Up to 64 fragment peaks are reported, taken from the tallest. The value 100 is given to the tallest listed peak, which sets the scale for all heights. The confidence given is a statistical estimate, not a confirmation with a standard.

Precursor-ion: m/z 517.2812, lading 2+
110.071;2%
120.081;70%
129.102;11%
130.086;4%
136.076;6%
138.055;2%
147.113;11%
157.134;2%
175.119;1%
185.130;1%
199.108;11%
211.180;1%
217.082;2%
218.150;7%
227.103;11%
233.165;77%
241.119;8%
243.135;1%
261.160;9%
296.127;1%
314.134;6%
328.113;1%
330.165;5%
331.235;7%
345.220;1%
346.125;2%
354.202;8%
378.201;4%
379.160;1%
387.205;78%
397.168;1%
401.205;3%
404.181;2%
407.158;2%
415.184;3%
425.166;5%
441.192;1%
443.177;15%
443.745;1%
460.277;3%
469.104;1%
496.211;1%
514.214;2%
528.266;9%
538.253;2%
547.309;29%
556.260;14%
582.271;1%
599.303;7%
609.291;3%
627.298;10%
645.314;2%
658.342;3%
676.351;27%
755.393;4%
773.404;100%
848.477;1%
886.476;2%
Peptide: FLPESELAK, 99%
Modifications: none
Calculated monoisotopic mass: 1032.5492 Da
Precursor mass error: -1.3 ppm
Bonds covered: 8 of 8
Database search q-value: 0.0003
From protein: Large ribosomal subunit protein mL44 (MRPL3, P36516)
Neutral mass: 1032.548 Da
Explained peaks: 120.081: F immonium, 129.102: y1-H2O, 130.086: y1-NH3, 147.113: y1, 157.134: int LA-CO, 185.130: int LA, 199.108: int PE-CO, 217.082: int ES, 218.150: y2, 227.103: int PE, 233.165: a2, 243.135: int EL, 261.160: b2, 296.127: int PES-H2O, 314.134: int PES, 328.113: int ESE-H2O, 330.165: y6-NH3^2+, 331.235: y3, 346.125: int ESE, 378.201: y7-H2O^2+, 387.205: y7^2+, 401.205: int SELA, 443.177: int PESE, 443.745: y8^2+, 460.277: y4, 547.309: y5, 556.260: int PESEL, 627.298: int PESELA, 658.342: y6-H2O, 676.351: y6, 755.393: y7-H2O, 773.404: y7

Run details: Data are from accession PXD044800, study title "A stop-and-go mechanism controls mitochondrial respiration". Sample organism: Saccharomyces cerevisiae. The peptides result from digestion with trypsin. For these measurements the instrument was Orbitrap Exploris 480.